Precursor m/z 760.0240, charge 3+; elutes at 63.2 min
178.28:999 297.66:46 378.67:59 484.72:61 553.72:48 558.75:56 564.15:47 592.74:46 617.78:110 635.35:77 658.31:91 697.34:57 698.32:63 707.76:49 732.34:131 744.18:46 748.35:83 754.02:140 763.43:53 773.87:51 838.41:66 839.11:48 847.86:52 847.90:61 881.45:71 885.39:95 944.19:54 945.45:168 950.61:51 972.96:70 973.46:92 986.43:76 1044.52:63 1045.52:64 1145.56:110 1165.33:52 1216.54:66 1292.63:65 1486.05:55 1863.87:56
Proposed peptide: HFATNQGETFTVNVM(ox)SFGFK
Conf.: 90%
Runners-up: none in contention
Monoisotopic mass: 2277.0525 Da; Explained intensity: 41%; Cleavages seen: 7 of 19; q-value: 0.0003; Protein match: Nucleotide-binding protein YvcJ (yvcJ, O06973); Position in protein: 162-181; Order taken from the database: H1-G7, N13-V14, M15-K20
Fragment matches:
b7²⁺: 378.67
b9-H2O²⁺: 484.72
b11²⁺: 617.78
b12-H2O²⁺: 658.31
y12²⁺: 697.34
y6: 732.34
prec-H2O³⁺: 754.02
b14²⁺: 773.87
y8-CH4SO: 881.45
b8: 885.39
y8: 945.45
b9: 986.43
y9: 1044.52
y9 iso1: 1045.52
y10: 1145.56
b11-H2O: 1216.54
y11: 1292.63
b17-CH4SO: 1863.87

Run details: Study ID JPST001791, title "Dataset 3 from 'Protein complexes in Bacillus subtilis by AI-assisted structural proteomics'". The sample was obtained from Bacillus subtilis subsp. subtilis str. 168. Experimental condition: strain: 168; material: cells, soluble proteome; treatment: in-cell crosslinking with DSSO; extract: crosslinked peptides enriched by cation exchange and size exclusion chromatography. Proteolysis: trypsin. Measurements were performed with Orbitrap Fusion Lumos as the instrument.